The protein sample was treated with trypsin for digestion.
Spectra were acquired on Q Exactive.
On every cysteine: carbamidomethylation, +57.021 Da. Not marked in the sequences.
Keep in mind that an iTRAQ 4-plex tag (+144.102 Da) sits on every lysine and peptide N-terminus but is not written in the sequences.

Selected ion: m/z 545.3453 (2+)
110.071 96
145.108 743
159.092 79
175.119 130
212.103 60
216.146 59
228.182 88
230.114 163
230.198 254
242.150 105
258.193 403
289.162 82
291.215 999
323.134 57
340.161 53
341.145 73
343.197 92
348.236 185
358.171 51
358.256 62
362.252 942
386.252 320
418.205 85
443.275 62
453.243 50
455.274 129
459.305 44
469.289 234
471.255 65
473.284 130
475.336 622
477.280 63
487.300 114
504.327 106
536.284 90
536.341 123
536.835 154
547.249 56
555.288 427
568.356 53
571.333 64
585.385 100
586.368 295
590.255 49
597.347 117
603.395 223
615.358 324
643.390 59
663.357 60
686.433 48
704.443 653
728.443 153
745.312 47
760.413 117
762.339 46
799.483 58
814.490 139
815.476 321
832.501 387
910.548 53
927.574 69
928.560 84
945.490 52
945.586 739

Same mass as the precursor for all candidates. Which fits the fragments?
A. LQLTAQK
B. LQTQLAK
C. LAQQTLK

B; LQTQLAK. Ion matches (b and y): 6 for A, 12 for B and 4 for C.

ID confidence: near certain
Peak identities: 291.215 = y_1 | 362.252 = y_2 | 475.336 = y_3 | 603.395 = y_4 | 704.443 = y_5 | 832.501 = y_6 | 258.193 = b_1 | 386.252 = b_2 | 487.300 = b_3 | 615.358 = b_4 | 728.443 = b_5 | 799.483 = b_6 | 585.385 = y_4-H2O | 586.368 = y_4-NH3 | 686.433 = y_5-H2O | 814.490 = y_6-H2O | 815.476 = y_6-NH3 | 469.289 = b_3-H2O | 597.347 = b_4-H2O | 230.198 = a_1 | 358.256 = a_2 | 459.305 = a_3 | 536.341 = prec-H2O 2+ | 536.835 = prec-NH3 2+ | 212.103 = int(QT-H2O) | 230.114 = int(QT) | 242.150 = int(QL) | 340.161 = int(QTQ-H2O) | 343.197 = int(TQL) | 358.171 = int(QTQ) | 471.255 = int(QTQL) | 145.108 = cleaved tag